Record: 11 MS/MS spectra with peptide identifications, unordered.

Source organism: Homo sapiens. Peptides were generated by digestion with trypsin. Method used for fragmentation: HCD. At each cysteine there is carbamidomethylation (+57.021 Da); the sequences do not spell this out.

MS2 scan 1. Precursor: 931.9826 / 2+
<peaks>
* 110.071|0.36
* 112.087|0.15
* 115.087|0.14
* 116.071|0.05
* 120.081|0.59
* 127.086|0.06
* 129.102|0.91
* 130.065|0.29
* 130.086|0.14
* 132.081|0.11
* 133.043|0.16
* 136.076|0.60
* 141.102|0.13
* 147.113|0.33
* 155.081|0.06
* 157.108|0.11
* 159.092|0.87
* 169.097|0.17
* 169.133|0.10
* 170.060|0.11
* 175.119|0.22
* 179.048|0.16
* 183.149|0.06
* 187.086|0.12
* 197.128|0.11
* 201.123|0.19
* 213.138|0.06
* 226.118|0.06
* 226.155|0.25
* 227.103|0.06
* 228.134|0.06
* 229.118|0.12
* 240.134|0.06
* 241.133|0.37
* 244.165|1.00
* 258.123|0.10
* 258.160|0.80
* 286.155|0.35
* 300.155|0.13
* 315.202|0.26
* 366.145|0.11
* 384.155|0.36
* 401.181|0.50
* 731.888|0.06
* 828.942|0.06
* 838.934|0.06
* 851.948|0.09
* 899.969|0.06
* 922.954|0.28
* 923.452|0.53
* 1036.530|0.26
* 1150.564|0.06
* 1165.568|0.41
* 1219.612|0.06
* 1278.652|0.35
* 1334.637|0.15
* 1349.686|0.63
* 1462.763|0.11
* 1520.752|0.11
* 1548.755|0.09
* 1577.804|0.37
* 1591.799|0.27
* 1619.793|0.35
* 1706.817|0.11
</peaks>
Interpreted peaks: y(2) = 244.165, y(1)-18 = 129.102, immonium W = 159.092, a(2) = 258.160, y(11) = 1349.686, immonium Y = 136.076, prec-17^2 = 923.452, b(3) = 401.181, y(9) = 1165.568, y(13) = 1577.804, b(13) = 1619.793, b(2) = 286.155, y(10) = 1278.652, y(1) = 147.113, a(13) = 1591.799, y(3) = 315.202, y(8) = 1036.530, y(2)-18 = 226.155, int. DI-28 = 201.123, int. AP = 169.097, immonium C(cam) = 133.043, immonium R-17 = 112.087, y(1)-17 = 130.086, int. AP-28 = 141.102, int. DIA = 300.155, int. DI = 229.118, y(12) = 1462.763, a(12) = 1520.752, b(12) = 1548.755, y(14)^2 = 838.934, y(12)^2 = 731.888
Interpretation: WVDIALECERYLAPK
How sure: 0.99

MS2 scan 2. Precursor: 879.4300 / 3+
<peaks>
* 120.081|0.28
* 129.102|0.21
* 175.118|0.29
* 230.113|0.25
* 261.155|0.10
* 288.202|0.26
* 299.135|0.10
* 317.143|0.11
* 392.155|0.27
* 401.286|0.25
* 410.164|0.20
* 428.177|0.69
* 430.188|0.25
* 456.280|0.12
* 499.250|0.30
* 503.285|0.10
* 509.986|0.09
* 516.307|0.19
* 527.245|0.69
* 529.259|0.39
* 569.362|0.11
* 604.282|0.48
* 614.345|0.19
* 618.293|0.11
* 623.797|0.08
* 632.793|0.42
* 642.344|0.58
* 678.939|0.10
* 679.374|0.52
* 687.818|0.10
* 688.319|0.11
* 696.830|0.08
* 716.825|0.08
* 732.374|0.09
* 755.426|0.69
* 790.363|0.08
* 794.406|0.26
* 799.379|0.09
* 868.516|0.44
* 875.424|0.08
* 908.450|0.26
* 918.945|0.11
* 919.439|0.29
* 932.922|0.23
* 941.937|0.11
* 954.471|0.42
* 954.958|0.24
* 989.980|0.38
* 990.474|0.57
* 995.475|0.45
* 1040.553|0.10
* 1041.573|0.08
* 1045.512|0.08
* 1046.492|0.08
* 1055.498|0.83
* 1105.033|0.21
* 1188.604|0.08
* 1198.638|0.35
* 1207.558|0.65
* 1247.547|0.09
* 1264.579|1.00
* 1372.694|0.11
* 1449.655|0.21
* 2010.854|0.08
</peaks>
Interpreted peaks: y(11) = 1264.579, b(7) = 755.426, y(10) = 1207.558, b(6) = 642.344, y(5) = 679.374, y(10)^2 = 604.282, y(8) = 995.475, b(8) = 868.516, y(11)^2 = 632.793, b(5) = 529.259, y(1) = 175.118, immonium F = 120.081, y(6) = 794.406, y(2) = 288.202, y(7) = 908.450, b(4) = 430.188, y(3) = 401.286, y(17)-17^2 = 932.922, y(13) = 1449.655, a(6) = 614.345, y(4) = 516.307, int. KDVI = 456.280, b(13) = 1372.694, y(12)-18^2 13C = 688.319, y(12)-18^2 = 687.818, b(10) = 1040.553, y(11)-17 = 1247.547, y(13)-17^2 = 716.825, y(19)-18^2 = 1045.512
Interpretation: GEKDVIILGDFGQGPDSNDYDILR
How sure: 0.99

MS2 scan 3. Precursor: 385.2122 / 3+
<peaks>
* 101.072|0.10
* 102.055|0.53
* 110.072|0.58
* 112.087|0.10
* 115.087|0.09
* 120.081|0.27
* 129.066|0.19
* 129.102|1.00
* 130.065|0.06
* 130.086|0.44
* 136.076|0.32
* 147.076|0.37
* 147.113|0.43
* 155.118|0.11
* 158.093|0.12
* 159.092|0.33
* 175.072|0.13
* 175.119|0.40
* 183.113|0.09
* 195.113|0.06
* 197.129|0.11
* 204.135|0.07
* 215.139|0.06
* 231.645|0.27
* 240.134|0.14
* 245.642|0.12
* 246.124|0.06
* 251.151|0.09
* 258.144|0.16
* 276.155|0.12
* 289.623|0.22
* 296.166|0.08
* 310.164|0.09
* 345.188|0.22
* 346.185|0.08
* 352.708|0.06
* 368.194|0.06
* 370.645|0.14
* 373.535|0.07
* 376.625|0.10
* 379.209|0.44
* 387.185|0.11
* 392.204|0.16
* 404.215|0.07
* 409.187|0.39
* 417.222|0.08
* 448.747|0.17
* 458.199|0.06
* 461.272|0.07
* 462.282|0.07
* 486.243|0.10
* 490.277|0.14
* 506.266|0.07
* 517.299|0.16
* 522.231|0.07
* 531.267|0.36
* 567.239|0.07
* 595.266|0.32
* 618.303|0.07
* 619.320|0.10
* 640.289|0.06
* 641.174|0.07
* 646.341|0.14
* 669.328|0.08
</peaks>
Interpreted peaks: y(1)-18 = 129.102, immonium H = 110.072, a(1) = 102.055, prec-18^3 = 379.209, y(1)-17 = 130.086, y(1) = 147.113, y(7)^2 = 448.747, b(2) = 258.144, y(6)^2 = 392.204, y(4) = 517.299, y(5) = 646.341, b(4)-18 = 490.277, b(2)-18 = 240.134, b(4)-18^2 = 245.642, y(2) = 276.155, y(3)-17 = 387.185, b(5)-18 = 619.320, immonium Q = 101.072, b(5)-18^2 = 310.164, y(3) = 404.215
Interpretation: Q(+0.98)KLHELQEK
How sure: 0.95

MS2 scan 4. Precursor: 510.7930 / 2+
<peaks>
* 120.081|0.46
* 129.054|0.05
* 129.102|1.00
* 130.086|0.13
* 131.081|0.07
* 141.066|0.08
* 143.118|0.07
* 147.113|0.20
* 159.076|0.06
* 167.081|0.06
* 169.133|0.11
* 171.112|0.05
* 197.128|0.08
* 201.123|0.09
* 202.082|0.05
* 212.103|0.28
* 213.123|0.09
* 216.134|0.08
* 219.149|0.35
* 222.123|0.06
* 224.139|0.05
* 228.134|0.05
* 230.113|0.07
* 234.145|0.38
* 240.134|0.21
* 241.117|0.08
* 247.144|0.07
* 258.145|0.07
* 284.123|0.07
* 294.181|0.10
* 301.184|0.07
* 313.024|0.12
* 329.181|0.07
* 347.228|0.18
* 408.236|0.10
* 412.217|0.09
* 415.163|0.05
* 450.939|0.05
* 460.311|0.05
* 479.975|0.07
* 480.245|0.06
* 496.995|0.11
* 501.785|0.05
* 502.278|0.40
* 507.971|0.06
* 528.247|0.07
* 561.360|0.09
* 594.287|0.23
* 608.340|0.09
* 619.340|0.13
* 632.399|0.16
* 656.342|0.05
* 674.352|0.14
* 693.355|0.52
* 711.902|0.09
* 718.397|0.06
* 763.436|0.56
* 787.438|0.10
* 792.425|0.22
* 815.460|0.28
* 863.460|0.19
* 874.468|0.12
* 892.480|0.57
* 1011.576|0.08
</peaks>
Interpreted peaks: y(1)-18 = 129.102, y(8) = 892.480, y(7) = 763.436, prec-17^2 = 502.278, y(2) = 234.145, b(2)-18 = 240.134, y(1) = 147.113, y(3) = 347.228, y(6) = 632.399, b(6) = 674.352, y(1)-17 = 130.086, b(8) = 874.468, b(7) = 787.438, y(5) = 561.360, y(2)-18 = 216.134, b(2)-17 = 241.117, b(2) = 258.145, b(6)-18 = 656.342, y(4) = 460.311, prec-18^2 = 501.785
Interpretation: KEMATILSK
How sure: 0.99

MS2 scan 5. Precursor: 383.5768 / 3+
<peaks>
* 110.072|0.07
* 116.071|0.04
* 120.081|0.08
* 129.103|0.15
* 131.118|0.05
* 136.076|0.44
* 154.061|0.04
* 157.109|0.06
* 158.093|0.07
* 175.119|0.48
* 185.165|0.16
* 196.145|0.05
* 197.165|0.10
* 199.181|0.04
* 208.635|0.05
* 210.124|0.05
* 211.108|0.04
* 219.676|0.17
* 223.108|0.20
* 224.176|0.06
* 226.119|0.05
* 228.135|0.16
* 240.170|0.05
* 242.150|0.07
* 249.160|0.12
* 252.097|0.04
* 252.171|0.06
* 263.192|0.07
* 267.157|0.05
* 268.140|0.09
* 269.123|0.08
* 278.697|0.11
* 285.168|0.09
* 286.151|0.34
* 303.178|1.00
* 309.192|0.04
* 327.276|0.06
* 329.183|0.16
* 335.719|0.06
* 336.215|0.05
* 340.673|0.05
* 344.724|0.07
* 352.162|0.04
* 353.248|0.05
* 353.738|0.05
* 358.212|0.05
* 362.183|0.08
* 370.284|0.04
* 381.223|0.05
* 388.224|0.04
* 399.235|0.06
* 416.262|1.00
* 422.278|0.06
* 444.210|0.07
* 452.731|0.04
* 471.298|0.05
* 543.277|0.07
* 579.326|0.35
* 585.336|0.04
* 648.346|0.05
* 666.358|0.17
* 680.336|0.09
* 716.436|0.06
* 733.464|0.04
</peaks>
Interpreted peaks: y(3) = 416.262, y(2) = 303.178, y(1) = 175.119, immonium Y = 136.076, y(4) = 579.326, y(2)-17 = 286.151, y(5) = 666.358, b(2)^2 = 129.103, y(2)-18 = 285.168, int. IQ = 242.150, y(1)-17 = 158.093, y(3)-17 = 399.235, y(1)-18 = 157.109, b(6)-17 = 716.436, y(3)^2 = 208.635, y(5)-18 = 648.346, y(6)-18^2 = 381.223, b(2)-17 = 240.170, b(3) = 370.284, b(6) = 733.464
Interpretation: KKLLSYIQR
How sure: 0.99

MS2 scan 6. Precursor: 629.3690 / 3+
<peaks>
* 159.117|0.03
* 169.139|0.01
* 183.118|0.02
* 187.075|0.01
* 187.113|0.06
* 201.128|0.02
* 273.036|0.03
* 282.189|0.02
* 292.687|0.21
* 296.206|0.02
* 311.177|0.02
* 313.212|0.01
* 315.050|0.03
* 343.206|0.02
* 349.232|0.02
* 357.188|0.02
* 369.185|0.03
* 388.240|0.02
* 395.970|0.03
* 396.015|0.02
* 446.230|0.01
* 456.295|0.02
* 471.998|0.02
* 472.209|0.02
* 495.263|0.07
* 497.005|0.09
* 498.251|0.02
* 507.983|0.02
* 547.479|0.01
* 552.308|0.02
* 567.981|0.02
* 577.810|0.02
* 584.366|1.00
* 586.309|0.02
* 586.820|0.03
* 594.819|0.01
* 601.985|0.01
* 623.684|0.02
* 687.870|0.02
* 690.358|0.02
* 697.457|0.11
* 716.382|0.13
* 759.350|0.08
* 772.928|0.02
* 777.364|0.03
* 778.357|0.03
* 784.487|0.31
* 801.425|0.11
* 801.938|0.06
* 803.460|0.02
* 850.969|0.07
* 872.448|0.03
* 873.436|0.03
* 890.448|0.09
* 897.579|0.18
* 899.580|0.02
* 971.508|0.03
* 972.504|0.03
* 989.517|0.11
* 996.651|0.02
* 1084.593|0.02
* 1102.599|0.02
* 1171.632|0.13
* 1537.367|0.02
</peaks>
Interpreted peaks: b(11)-18 = 1171.632, b(9) = 989.517, b(8) = 890.448, b(7)-18 = 759.350, b(9)^2 = 495.263, b(9)-18 13C = 972.504, b(7) = 777.364, b(9)-18 = 971.508, b(8)-18 = 872.448, b(10)-18 = 1084.593, b(10) = 1102.599, prec-17^3 = 623.684, b(11)-18^2 = 586.309
Interpretation: EGLSFN(+0.98)KLVLSLPVNVR
How sure: 0.90

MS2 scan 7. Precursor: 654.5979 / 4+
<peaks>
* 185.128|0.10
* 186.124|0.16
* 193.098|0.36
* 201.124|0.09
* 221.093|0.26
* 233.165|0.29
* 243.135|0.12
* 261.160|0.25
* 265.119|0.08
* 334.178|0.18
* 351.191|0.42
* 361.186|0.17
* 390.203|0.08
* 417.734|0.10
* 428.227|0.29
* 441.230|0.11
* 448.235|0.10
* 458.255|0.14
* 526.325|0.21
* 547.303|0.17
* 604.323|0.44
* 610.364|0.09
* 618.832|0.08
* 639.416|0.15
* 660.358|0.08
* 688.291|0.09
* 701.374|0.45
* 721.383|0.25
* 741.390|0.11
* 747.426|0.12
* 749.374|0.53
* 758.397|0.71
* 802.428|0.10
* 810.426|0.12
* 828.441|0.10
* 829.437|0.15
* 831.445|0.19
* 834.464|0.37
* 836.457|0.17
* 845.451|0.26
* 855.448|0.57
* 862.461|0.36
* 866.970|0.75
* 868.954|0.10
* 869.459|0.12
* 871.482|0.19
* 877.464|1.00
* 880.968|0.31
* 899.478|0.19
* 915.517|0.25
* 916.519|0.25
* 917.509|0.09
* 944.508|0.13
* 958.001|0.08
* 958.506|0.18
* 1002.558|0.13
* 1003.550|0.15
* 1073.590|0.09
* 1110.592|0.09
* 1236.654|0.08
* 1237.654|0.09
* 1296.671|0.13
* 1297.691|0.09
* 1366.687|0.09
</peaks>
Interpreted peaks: y(17)^2 = 877.464, y(7) = 758.397, y(8) = 855.448, b(7) = 749.374, y(6) = 701.374, y(5) = 604.323, y(6)^2 = 351.191, a(8) = 834.464, b(8) = 862.461, int. GY-28 = 193.098, b(17)^2 = 880.968, y(8)^2 = 428.227, int. FL-28 = 233.165, b(16)^2 = 845.451, int. GY = 221.093, a(7) = 721.383, int. FL = 261.160, y(4) = 547.303, int. RGPF = 458.255, y(13) = 1296.671, y(17)-17^2 13C = 869.459, b(4) = 448.235, y(17)-17^2 = 868.954, b(12)^2 = 660.358, b(19)^2 = 958.001
Interpretation: AGYRGPFLPGFRPVSSAPGPGWVSR
How sure: 0.90

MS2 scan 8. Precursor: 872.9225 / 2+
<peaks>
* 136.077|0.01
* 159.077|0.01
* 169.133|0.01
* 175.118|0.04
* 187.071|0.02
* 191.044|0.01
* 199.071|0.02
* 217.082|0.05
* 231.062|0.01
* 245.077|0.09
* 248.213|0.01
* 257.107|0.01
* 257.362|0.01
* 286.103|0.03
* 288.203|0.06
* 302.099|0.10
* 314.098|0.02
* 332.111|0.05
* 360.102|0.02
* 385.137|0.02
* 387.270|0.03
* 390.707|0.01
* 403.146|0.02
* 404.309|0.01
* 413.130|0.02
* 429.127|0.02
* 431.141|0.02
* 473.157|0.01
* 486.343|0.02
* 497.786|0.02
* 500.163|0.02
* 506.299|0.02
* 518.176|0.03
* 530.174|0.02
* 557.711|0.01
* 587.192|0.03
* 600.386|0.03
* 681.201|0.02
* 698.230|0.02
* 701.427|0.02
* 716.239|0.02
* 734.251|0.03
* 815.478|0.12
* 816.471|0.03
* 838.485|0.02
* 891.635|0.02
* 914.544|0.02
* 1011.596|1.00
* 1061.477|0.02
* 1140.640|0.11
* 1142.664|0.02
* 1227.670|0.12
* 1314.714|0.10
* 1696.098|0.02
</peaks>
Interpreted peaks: y(9) = 1011.596, y(7) = 815.478, y(11) = 1227.670, y(10) = 1140.640, y(12) = 1314.714, b(3) = 302.099, int. DE = 245.077, y(2) = 288.203, int. ES = 217.082, int. DES = 332.111, y(1) = 175.118, b(7) = 734.251, b(5) = 518.176, y(5) = 600.386, y(3) = 387.270, b(6)-18 = 587.192, b(7)-18 = 716.239, b(4) = 431.141, y(9)^2 = 506.299, y(6) = 701.427, int. DDE = 360.102, b(5)-18 = 500.163, y(8) = 914.544, b(2) = 187.071, a(4) = 403.146, int. DES-18 = 314.098, b(4)-18 = 413.130, int. ES-18 = 199.071, y(9)-17^2 = 497.786, y(4) = 486.343, a(2) = 159.077, int. DD = 231.062
Interpretation: ADDESSEPVNTNVVLR
How sure: 0.99

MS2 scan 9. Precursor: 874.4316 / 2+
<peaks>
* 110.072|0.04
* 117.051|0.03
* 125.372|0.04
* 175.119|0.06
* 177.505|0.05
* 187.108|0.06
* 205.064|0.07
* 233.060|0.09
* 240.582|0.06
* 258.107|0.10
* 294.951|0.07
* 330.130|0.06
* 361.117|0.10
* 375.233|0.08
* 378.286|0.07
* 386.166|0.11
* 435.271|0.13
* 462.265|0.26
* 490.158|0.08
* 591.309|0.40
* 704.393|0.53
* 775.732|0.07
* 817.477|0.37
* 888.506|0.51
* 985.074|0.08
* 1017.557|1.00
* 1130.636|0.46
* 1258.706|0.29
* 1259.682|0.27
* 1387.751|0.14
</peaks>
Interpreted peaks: y(9) = 1017.557, y(6) = 704.393, y(8) = 888.506, y(10) = 1130.636, y(5) = 591.309, y(7) = 817.477, y(11) = 1258.706, y(4) = 462.265, y(12) = 1387.751, b(3) = 361.117, int. EQ = 258.107, b(4) = 490.158, y(3) = 375.233, y(1) = 175.119
Interpretation: ACQ(+0.98)EQIEALLESSLR
How sure: 0.99

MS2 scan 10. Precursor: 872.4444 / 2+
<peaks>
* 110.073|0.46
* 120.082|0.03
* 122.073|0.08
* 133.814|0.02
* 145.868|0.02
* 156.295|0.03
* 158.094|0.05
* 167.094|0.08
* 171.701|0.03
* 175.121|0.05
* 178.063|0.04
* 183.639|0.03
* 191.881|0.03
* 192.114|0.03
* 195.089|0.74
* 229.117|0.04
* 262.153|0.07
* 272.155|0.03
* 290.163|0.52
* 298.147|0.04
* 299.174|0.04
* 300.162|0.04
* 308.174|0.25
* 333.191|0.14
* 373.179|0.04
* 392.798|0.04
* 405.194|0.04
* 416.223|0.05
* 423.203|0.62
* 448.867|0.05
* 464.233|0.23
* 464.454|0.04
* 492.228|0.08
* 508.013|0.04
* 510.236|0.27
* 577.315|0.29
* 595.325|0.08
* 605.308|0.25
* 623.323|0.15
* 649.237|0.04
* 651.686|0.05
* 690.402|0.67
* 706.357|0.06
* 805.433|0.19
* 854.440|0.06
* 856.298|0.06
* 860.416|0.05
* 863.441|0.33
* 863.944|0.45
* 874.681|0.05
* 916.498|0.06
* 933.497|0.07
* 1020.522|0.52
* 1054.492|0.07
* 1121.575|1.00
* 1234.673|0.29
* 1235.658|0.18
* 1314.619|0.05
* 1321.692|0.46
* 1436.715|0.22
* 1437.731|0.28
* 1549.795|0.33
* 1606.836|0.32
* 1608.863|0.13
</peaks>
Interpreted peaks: y(10) = 1121.575, b(2) = 195.089, y(6) = 690.402, b(4) = 423.203, b(3)-18 = 290.163, y(9) = 1020.522, immonium H = 110.073, y(12) = 1321.692, prec-17^2 = 863.944, prec-18^2 = 863.441, y(14) = 1549.795, y(15) = 1606.836, y(5) = 577.315, b(5) = 510.236, b(3) = 308.174, b(6)-18 = 605.308, y(4) = 464.233, y(13) = 1436.715, y(7) = 805.433, b(6) = 623.323, y(3) = 333.191, a(2) = 167.094, b(5)-18 = 492.228, a(6) = 595.325, y(8) = 933.497, b(10) = 1054.492, y(2) = 262.153, b(13)^2 = 706.357, y(1) = 175.121, y(1)-17 = 158.094, b(4)-18 = 405.194, int. GLDS = 373.179
Interpretation: HGLDSITSQDILMASR
How sure: 0.99

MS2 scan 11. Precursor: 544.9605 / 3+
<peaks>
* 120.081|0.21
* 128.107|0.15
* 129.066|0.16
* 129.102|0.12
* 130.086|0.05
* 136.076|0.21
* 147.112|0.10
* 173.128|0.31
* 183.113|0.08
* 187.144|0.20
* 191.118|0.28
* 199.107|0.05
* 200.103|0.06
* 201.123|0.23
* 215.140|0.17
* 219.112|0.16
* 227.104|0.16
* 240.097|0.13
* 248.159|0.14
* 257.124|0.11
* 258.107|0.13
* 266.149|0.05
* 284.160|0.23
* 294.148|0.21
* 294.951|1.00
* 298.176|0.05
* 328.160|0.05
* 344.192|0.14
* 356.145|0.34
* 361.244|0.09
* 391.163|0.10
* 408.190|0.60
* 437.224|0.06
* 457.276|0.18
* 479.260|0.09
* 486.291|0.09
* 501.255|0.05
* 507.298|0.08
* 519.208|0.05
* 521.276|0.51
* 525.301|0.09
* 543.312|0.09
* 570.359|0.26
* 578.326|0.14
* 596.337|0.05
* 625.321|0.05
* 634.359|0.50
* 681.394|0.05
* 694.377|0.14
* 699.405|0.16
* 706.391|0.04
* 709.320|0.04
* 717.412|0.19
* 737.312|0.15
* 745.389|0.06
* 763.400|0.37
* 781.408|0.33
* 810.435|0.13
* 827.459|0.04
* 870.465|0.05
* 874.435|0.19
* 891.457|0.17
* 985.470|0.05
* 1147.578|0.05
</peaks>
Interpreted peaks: y(3) = 408.190, y(4) = 521.276, y(5) = 634.359, y(6) = 763.400, a(2) = 173.128, y(5)-64 = 570.359, b(2) = 201.123, b(3)-18 = 284.160, y(2) = 294.148, y(7)-17 = 874.435, y(4)-64 = 457.276, y(7) = 891.457, y(6)-64 = 699.405, y(3)-64 = 344.192, y(1)-18 = 129.102, int. GAQ = 257.124, y(1) = 147.112, y(3)-17 = 391.163, b(6) = 543.312, b(6)-18 = 525.301, b(5) = 486.291, b(2)-18 = 183.113, int. AGA = 200.103, y(6)-18 = 745.389, y(7)-18^2 = 437.224, int. AQQ = 328.160, b(7)-18 = 596.337, y(8)-18^2 = 501.255, y(10) = 1147.578, b(9) = 870.465, y(1)-17 = 130.086, y(7)-64 = 827.459
Interpretation: VTTLAGAQQELLNM(+15.99)K
How sure: 0.99